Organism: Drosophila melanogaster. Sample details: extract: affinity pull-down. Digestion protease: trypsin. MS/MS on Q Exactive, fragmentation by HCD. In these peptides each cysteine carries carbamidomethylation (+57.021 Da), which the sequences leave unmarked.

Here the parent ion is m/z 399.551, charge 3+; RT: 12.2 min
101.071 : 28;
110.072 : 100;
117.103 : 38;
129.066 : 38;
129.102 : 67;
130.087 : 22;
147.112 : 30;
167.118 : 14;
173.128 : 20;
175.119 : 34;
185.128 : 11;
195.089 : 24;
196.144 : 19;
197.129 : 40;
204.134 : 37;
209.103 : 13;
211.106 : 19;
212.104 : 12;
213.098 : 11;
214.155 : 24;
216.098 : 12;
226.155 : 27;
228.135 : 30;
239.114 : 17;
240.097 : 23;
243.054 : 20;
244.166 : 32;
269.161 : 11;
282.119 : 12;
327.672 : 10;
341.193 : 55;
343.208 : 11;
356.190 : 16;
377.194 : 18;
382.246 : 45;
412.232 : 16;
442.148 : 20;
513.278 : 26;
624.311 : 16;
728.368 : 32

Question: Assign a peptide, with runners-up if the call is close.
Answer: VQQISQTAHGK (very high)

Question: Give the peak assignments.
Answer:
101.071: imm(Q)
110.072: imm(H)
129.102: y1-H2O
130.087: y1-NH3
147.112: y1
204.134: y2
211.106: b2-NH3
228.135: b2
341.193: y3
356.190: b3
412.232: y4
513.278: y5
624.311: y6-NH3
728.368: y7

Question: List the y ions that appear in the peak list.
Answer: y1, y2, y3, y4, y5 and y7.

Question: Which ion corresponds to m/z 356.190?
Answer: m/z 356.190 corresponds to b3, i.e. the first 3 residues (VQQ), charge 1+.